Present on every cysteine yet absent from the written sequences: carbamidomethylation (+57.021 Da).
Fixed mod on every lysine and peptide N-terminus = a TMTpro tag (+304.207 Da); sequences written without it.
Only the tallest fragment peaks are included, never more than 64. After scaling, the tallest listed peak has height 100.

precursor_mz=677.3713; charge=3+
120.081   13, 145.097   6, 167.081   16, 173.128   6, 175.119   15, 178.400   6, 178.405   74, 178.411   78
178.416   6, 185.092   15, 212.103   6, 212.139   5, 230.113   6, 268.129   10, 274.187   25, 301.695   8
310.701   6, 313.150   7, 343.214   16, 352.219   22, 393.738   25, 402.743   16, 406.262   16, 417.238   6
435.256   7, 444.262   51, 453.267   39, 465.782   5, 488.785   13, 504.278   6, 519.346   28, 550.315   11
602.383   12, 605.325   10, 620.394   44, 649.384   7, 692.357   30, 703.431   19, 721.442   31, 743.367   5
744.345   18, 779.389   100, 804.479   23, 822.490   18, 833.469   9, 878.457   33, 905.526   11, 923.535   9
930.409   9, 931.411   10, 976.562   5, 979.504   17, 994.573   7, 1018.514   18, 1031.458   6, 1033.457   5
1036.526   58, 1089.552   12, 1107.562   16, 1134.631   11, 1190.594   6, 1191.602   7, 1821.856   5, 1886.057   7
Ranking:
- TLTTTTAGTVSSTTEVR (0.99)
Formula: C78[13C]7H149N21[15N]2O33
Mass error: +2.8 ppm
Explained intensity: 53%
Cleavages seen: 15 of 16
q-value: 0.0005
Source protein: Protein phosphatase 1 regulatory subunit 12A (PPP1R12A, O14974)
Residues: 647-663
Organism: Homo sapiens
Precursor neutral mass: 2029.092 Da
Termini: one end was not made by the enzyme
Peak identities: 175.12 (y1+), 274.19 (y2+), 504.28 (y4+), 605.33 (y5+), 692.36 (y6+), 779.39 (y7+), 878.46 (y8+), 979.50 (y9+), 1036.53 (y10+), 1107.56 (y11+), 406.26 (b1+), 519.35 (b2+), 620.39 (b3+), 721.44 (b4+), 822.49 (b5+), 923.54 (b6+), 994.57 (b7+), 1018.51 (y10-H2O+), 1089.55 (y11-H2O+), 1190.59 (y12-H2O+), 602.38 (b3-H2O+), 703.43 (b4-H2O+), 804.48 (b5-H2O+), 905.53 (b6-H2O+), 976.56 (b7-H2O+), 1134.63 (b9-H2O+), 212.10 (int. TAG-H2O), 230.11 (int. TAG), 417.24 (int. LTTT), 1191.60 (y12-H2O+ isotope)

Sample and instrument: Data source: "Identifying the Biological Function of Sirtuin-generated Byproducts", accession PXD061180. This one is from Homo sapiens. Experimental condition: strain: HCT116; material: cell lysate; extract: soluble fraction after 48-58 °C heat gradient; multiplexed treatments: water control, O-acetyl-ADP-ribose, ADP-ribose, nicotinamide, NAD, AMP (1 mM each). Digestion enzyme: trypsin. Measured on Orbitrap Fusion Lumos (HCD).